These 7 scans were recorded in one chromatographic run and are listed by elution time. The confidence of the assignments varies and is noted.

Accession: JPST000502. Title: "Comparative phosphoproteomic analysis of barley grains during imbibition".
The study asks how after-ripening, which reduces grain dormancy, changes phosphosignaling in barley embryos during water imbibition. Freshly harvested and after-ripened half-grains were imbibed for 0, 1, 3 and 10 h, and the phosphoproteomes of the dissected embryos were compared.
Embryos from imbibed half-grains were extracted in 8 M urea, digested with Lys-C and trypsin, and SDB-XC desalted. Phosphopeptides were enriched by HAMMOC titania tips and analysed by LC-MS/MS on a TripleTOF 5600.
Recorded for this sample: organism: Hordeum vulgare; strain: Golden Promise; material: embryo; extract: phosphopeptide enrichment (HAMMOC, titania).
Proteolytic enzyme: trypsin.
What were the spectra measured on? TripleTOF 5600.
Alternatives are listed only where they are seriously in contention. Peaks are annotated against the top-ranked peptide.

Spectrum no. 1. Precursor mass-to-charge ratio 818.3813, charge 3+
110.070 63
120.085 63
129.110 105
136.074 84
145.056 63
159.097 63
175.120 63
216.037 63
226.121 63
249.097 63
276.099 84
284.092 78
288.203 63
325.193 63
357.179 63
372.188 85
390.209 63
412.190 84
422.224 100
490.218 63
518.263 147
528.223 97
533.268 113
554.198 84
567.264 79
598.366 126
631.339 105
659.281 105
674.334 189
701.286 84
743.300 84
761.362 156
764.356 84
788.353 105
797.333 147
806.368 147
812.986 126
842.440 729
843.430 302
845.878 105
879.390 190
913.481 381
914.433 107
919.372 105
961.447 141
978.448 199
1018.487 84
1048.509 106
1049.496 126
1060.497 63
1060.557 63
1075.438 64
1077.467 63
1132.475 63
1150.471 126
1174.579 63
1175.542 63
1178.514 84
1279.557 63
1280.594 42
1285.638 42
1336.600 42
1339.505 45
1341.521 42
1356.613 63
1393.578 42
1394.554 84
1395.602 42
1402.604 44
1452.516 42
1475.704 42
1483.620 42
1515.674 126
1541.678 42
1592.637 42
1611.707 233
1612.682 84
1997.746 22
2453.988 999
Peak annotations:
  842.44 y7+
  913.48 y8+
  1611.71 b16+
  978.45 b9+
  879.39 b8+
  518.26 y4+
  806.37 b16++
  797.33 b16-H2O++
  961.45 b9-NH3+
  631.34 y5+
  845.88 b17-H2O++
  372.19 y3-H2O+
  136.07 imm. Y
  764.36 b7+
  1060.56 y9+
  1132.48 b11-H2O+
  1174.58 y11+
  1279.56 b12+
  1285.64 y12-H2O+
  1336.60 b13+
  1393.58 b14+
  1475.70 y14+
Peptide call: KYGQDATN[Deamidated]VGDEGGFAPNIQENK - fair; or KYGQ[Deamidated]DATNVGDEGGFAPNIQENK - speculative

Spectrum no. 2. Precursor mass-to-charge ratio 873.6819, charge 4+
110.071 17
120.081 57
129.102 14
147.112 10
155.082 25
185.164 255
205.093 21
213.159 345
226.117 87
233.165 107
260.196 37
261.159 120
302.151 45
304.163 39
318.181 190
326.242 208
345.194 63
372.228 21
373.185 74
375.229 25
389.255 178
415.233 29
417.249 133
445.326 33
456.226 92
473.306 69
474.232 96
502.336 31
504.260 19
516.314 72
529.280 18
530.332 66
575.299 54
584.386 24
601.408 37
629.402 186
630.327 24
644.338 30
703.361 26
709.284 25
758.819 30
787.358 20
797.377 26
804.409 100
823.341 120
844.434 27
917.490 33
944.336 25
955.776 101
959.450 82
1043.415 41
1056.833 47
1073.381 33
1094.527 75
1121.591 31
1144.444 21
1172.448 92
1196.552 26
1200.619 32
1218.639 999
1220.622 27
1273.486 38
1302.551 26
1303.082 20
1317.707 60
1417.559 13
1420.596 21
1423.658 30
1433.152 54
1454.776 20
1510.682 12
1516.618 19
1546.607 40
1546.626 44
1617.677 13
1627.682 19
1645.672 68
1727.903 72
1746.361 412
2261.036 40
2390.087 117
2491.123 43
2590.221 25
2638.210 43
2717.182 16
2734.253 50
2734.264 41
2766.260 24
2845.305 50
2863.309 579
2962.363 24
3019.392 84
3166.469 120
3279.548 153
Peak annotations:
  1218.64 y11+
  2863.31 y24+
  1746.36 precursor++
  213.16 b2+
  185.16 a2+
  326.24 b3+
  318.18 internal-LFG
  629.40 b6+
  3279.55 y28+
  417.25 internal-LFGV
  261.16 internal-LF
  3166.47 y27+
  2390.09 y19+
  233.17 internal-LF-CO
  804.41 y7+
  474.23 internal-PGAFT
  226.12 internal-PGA
  3019.39 y26+
  373.19 internal-PGAF
  473.31 b4+
  530.33 b5+
  1317.71 y12+
  120.08 imm. F
  575.30 y5+
  2845.31 y24-H2O+
  302.15 internal-PGF
  2638.21 y21+
  2491.12 y20+
  304.16 internal-FGV
  260.20 y2+
  601.41 a6+
  917.49 y8+
  1200.62 y11-H2O+
  502.34 a5+
  1121.59 y10+
  644.34 internal-PGFITQ
  1423.66 y24-NH3++
  415.23 internal-PGFI
  797.38 y19+++
  703.36 y6+
  375.23 y3+
  155.08 internal-PG
  2962.36 y25+
  2766.26 y23+
  1454.78 y13+
  504.26 y4+
  110.07 imm. H
  129.10 y1-H2O+
  147.11 y1+
Peptide call: VILFGVPGAFTPTC[Glutathione]SNQHVPGFITQAEDLK - fair

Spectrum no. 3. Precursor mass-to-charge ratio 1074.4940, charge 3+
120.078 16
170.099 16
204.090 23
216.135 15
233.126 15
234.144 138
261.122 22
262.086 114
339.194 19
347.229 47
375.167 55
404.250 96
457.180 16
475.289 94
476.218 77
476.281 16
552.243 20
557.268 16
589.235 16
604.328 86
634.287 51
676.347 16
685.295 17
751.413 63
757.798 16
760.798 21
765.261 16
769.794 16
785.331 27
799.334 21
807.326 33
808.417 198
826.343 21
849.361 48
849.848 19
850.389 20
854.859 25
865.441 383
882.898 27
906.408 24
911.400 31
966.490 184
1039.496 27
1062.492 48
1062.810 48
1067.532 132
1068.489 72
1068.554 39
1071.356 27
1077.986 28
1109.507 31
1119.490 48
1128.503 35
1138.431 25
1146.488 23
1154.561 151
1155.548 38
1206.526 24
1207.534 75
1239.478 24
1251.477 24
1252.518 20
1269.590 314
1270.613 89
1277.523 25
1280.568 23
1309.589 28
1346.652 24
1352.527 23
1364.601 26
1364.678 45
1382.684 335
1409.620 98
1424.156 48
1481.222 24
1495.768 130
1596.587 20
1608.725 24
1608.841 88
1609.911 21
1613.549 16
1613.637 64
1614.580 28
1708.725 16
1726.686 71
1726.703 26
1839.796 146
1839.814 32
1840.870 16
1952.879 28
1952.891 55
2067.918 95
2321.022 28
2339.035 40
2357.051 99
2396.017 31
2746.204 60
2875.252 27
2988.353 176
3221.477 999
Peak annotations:
  3221.48 precursor+
  865.44 y9+
  1382.68 y14+
  1269.59 y13+
  808.42 y8+
  966.49 y10+
  2988.35 b27+
  1154.56 y12+
  1839.80 b15+
  234.14 y2+
  1067.53 y11+
  1495.77 y15+
  262.09 b2+
  2357.05 b20+
  404.25 y4+
  2067.92 b17+
  475.29 y5+
  1608.84 y16+
  604.33 y6+
  476.22 b4+
  1068.49 precursor-H2O+++
  1613.64 b13+
  751.41 y7+
  2746.20 y25+
  375.17 b3+
  634.29 b6+
  1424.16 y26++
  849.36 b8+
  347.23 y3+
  1364.68 y14-H2O+
  2339.04 b20-H2O+
  2396.02 b21-H2O+
  1952.88 b16+
  2875.25 b26+
  1726.70 b14+
  1364.60 y25-H2O++
  1596.59 b13-NH3+
  120.08 imm. F
  1708.73 b14-H2O+
  216.14 y2-H2O+
Peptide call: NM[Oxidation]ITGTSQADC[Glutathione]AVLIIDSTTGGFEAGISK - fair

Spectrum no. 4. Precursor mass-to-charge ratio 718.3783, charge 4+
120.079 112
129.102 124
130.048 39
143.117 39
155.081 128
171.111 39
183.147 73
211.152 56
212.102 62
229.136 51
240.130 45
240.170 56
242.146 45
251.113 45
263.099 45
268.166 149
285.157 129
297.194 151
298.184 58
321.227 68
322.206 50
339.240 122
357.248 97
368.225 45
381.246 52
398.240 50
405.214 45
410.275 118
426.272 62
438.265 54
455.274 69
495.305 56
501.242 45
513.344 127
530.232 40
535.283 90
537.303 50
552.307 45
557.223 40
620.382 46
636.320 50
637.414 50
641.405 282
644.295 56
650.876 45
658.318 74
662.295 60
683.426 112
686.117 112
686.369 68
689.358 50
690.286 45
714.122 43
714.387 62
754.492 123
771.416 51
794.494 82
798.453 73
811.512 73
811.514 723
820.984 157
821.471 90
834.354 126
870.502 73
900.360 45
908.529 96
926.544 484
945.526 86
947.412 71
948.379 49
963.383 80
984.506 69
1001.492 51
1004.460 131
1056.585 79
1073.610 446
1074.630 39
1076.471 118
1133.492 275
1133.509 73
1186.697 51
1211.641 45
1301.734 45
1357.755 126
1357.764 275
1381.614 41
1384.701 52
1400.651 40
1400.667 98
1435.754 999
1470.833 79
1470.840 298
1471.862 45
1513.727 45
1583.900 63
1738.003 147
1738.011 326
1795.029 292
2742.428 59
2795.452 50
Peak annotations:
  1435.75 precursor++
  811.51 y7+
  926.54 y8+
  1073.61 y9+
  1470.84 y13+
  1795.03 y17+
  641.41 y5+
  1133.49 b8+
  820.98 y15++
  268.17 internal-LGP
  1738.00 y16+
  285.16 internal-LGN
  155.08 internal-GP
  513.34 y4+
  1357.76 y12+
  834.35 b5+
  129.10 y1-H2O+
  754.49 y6+
  339.24 b3+
  1076.47 b7+
  120.08 imm. F
  357.25 y3+
  908.53 y8-H2O+
  794.49 y7-NH3+
  963.38 b6+
  1056.59 y9-NH3+
  455.27 internal-GIQR
  321.23 b3-H2O+
  1583.90 y14+
  212.10 internal-GPG
  426.27 b4+
  2742.43 y23+
  644.30 b10++
  495.31 internal-IQRP
  381.25 internal-PGIL
  1186.70 y10+
  537.30 y9++
  322.21 b3-NH3+
  398.24 internal-ILGN
  948.38 internal-PLSC[Glutathione]EL
  1513.73 b12+
  650.88 y11++
  714.12 precursor-NH3++++
  1400.65 b11+
  530.23 b7-NH3++
  143.12 internal-LG-CO
  171.11 internal-LG
Peptide call: KPLSC[Glutathione]ELGPGILGNIFDGIQRPLK - good

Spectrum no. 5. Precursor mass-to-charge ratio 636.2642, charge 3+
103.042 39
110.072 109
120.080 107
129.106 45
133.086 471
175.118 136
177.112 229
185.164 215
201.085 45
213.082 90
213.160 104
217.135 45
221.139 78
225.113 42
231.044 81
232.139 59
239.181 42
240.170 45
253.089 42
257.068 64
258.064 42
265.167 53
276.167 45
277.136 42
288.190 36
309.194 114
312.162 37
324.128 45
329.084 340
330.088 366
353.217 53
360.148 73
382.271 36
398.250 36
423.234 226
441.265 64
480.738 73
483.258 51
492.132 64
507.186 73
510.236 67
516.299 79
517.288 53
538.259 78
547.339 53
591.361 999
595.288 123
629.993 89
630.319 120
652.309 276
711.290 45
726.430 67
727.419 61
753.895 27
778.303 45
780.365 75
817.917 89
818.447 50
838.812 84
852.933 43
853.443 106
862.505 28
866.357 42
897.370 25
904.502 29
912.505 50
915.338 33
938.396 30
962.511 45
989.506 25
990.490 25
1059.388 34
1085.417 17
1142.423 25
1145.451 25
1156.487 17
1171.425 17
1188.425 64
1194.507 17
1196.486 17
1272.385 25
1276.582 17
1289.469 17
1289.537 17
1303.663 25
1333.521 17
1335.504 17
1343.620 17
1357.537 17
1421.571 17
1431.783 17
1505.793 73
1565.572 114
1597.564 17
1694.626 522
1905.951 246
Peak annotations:
  1694.63 y12+
  652.31 y6+
  423.23 y3+
  185.16 a2+
  175.12 y1+
  595.29 y5+
  120.08 imm. F
  213.16 b2+
  838.81 y12-H2O++
  538.26 y4+
  780.37 y7+
  1188.43 y8+
  276.17 y2+
  1171.43 y8-NH3+
  1597.56 y11+
Peptide call: VIPDFM[Oxidation]C[Glutathione]QGGDFTR - good

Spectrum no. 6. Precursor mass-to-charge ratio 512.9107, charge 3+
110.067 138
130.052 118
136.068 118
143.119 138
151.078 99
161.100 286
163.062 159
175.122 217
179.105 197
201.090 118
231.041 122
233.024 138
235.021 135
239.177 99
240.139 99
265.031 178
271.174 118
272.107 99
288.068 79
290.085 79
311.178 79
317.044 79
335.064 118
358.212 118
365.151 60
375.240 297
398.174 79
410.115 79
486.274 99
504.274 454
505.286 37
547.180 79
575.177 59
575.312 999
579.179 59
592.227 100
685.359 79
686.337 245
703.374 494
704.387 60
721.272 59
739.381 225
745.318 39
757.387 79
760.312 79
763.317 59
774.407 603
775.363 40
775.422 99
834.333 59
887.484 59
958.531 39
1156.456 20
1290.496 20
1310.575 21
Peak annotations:
  575.31 y5+
  774.41 y7+
  703.37 y6+
  504.27 y4+
  375.24 y3+
  686.34 y6-NH3+
  175.12 y1+
  143.12 a2+
  271.17 y2-NH3+
  358.21 y3-NH3+
  486.27 y4-H2O+
  757.39 y7-NH3+
  685.36 y6-H2O+
  579.18 b3+
  763.32 b5+
  834.33 b6+
  887.48 y8+
  958.53 y9+
Peptide call: GLC[Glutathione]AIAQAESLR - good

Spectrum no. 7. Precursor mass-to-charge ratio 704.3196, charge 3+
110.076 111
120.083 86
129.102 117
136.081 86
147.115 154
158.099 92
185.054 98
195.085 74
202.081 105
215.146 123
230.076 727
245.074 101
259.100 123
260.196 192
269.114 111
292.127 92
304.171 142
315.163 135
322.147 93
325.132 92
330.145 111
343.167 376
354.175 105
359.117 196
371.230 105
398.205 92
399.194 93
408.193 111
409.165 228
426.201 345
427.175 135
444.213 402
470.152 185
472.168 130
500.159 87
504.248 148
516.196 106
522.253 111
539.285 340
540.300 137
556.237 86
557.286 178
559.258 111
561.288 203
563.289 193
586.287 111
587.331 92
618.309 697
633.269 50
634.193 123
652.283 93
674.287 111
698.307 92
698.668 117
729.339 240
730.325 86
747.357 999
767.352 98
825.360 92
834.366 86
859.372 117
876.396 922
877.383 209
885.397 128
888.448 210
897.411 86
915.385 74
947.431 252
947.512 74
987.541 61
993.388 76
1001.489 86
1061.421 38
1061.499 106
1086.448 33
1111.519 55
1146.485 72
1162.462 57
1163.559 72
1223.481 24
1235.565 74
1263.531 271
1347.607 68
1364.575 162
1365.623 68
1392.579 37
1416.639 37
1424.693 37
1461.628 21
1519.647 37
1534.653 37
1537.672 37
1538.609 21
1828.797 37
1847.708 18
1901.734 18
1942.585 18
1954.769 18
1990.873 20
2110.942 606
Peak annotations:
  747.36 b6+
  876.40 y8+
  230.08 b2+
  618.31 y6+
  2110.94 precursor+
  444.21 b4+
  343.17 b3+
  426.20 b4-H2O+
  539.29 b5-H2O+
  1263.53 y12+
  947.43 y9+
  729.34 y7-H2O+
  561.29 y5+
  359.12 internal-EGGD
  260.20 y2+
  557.29 b5+
  1364.58 b12+
  147.12 y1+
  315.16 a3+
  427.18 b4-NH3+
  129.10 y1-H2O+
  859.37 y8-NH3+
  674.29 y13-NH3++
  202.08 a2+
  371.23 y3-H2O+
  698.31 precursor-H2O+++
  292.13 internal-W[Trp->Kynurenin]T
  825.36 y15-H2O++
  730.33 y7-NH3+
  834.37 y15++
  1235.57 b11+
  1146.49 b10-H2O+
Peptide call: DNLTLW[Trp->Kynurenin]TSDNAEEGGDEIK - good